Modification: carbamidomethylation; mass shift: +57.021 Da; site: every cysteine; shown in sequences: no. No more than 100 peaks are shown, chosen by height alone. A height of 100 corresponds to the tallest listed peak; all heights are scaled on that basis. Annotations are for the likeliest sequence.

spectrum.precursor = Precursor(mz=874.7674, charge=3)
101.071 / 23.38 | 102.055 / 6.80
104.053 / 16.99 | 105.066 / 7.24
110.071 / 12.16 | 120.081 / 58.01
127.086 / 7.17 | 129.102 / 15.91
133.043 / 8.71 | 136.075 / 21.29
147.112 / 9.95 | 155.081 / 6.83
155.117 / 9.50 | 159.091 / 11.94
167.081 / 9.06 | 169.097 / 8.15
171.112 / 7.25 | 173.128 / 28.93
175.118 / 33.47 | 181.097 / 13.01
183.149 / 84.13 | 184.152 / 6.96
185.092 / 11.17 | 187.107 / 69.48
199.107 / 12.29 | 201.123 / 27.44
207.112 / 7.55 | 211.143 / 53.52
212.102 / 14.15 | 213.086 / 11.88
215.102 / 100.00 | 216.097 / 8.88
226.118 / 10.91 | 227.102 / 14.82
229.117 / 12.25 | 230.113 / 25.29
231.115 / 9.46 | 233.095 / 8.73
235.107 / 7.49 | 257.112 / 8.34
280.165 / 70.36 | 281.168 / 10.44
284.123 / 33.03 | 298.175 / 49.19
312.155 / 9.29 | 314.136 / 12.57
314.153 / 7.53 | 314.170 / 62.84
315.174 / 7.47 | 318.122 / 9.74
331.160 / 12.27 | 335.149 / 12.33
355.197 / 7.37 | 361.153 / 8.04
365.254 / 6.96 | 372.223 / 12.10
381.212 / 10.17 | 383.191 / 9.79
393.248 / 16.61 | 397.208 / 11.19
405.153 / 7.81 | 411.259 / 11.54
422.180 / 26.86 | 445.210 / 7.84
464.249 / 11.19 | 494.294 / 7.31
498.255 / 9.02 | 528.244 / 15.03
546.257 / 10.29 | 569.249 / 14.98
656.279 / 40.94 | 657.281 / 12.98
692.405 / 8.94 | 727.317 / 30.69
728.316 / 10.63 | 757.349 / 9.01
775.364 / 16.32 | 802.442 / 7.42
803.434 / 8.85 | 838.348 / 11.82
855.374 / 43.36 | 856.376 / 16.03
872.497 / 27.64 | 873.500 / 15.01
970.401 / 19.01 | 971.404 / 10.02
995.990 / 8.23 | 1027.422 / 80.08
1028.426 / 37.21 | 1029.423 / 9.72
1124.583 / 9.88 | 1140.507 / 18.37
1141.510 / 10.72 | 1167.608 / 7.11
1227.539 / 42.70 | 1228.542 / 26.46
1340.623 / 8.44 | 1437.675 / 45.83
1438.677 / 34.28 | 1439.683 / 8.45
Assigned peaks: y(1) +R at 175.118, y(2) +C at 335.149, y(3) +S at 422.180, y(4) +F at 569.249, y(5) +S at 656.279, y(6) +A at 727.317, y(7) +Q at 855.374, y(8) +D at 970.401, y(9) +G at 1027.422, y(10) +L at 1140.507, y(11) +S at 1227.539, y(12) +I at 1340.623, y(13) +P at 1437.675, b(2) +DV at 215.102, b(3) +V at 314.170, b(4) +M at 445.210, b(5) +T at 546.257, b(7) +QT at 775.364, y(2)-NH3 at 318.122, y(3)-NH3 at 405.153, y(7)-NH3 at 838.348, b(5)-H2O at 528.244, b(7)-H2O at 757.349, b(11)-H2O at 1167.608, a(2) at 187.107, LG internal at 171.112, LS-CO internal at 173.128, TP-H2O internal at 181.097, PL-CO internal at 183.149, TP internal at 199.107, LS internal at 201.123, SF-CO internal at 207.112, PL internal at 211.143, TQ-H2O internal at 212.102, TQ internal at 230.113, VM internal at 231.115, MT internal at 233.095, SF internal at 235.107, PLS-H2O internal at 280.165, PLS internal at 298.175, TQT internal at 331.160, MTQ internal at 361.153, PLSL internal at 411.259, immonium Q at 101.071, immonium M at 104.053, immonium F at 120.081, immonium C(cam) at 133.043, PL-CO internal isotope at 184.152, PLS-H2O internal isotope at 281.168, b(3) isotope at 315.174, y(5) isotope at 657.281, y(6) isotope at 728.316, y(7) isotope at 856.376, y(8) isotope at 971.404, y(9) isotope at 1028.426, y(9) 2nd isotope at 1029.423, y(10) isotope at 1141.510, y(11) isotope at 1228.542, y(13) isotope at 1438.677, y(13) 2nd isotope at 1439.683
Candidate: DVVMTQTPLSLPISLGDQASFSCR 99%
Chemical formula: C112H184N30O38S2
Error: -1.0 ppm
Bond coverage: 18 of 23
Source protein: Ig-like domain-containing protein (ENSRNOG00000068381, A0A8I6A7L1)
Protein positions: 1-24
Organism: Rattus norvegicus
Measured neutral mass: 2621.280 Da

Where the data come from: Material from Rattus norvegicus was analysed. The sample: method: nanoLC-MS/MS, data-dependent acquisition, label-free. The sample was digested using trypsin.